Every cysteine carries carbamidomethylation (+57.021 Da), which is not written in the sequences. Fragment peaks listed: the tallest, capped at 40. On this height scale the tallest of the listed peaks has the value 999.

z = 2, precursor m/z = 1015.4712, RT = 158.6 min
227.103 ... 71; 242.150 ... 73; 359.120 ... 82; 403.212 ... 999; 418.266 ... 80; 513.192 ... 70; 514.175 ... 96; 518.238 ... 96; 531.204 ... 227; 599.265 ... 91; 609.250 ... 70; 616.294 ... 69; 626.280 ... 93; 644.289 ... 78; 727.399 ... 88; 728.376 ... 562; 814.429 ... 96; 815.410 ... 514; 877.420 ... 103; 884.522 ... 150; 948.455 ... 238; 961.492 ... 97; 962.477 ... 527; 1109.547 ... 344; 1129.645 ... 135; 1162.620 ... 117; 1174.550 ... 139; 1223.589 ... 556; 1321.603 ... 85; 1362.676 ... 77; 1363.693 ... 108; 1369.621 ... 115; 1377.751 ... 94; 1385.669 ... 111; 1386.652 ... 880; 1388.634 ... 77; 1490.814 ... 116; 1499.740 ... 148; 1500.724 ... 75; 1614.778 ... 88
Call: ATENDIYNFFSPLN(deam)PMR
Confidence: secure, 99%
PTMs: deamidation on N14 | Cleavages seen: 10 of 16 | Source protein: Heterogeneous nuclear ribonucleoprotein H2 (HNRNPH2, P55795) | Neutral mass: 2028.928 Da
Annotated peaks:
227.103 ... 71 unknown; 242.150 ... 73 unknown; 359.120 ... 82 int. END; 403.212 ... 999 y3; 418.266 ... 80 unknown; 513.192 ... 70 b5-H2O; 514.175 ... 96 b5-NH3; 518.238 ... 96 y4; 531.204 ... 227 b5; 599.265 ... 91 unknown; 609.250 ... 70 unknown; 616.294 ... 69 a6; 626.280 ... 93 b6-H2O; 644.289 ... 78 b6; 727.399 ... 88 unknown; 728.376 ... 562 y6; 814.429 ... 96 unknown; 815.410 ... 514 y7; 877.420 ... 103 unknown; 884.522 ... 150 unknown; 948.455 ... 238 unknown; 961.492 ... 97 unknown; 962.477 ... 527 y8; 1109.547 ... 344 y9; 1129.645 ... 135 unknown; 1162.620 ... 117 unknown; 1174.550 ... 139 unknown; 1223.589 ... 556 y10; 1321.603 ... 85 unknown; 1362.676 ... 77 unknown; 1363.693 ... 108 unknown; 1369.621 ... 115 y11-NH3; 1377.751 ... 94 unknown; 1385.669 ... 111 unknown; 1386.652 ... 880 y11; 1388.634 ... 77 unknown; 1490.814 ... 116 unknown; 1499.740 ... 148 y12; 1500.724 ... 75 unknown; 1614.778 ... 88 y13

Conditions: The sample derives from Homo sapiens. enzyme=trypsin. Fragmentation by HCD.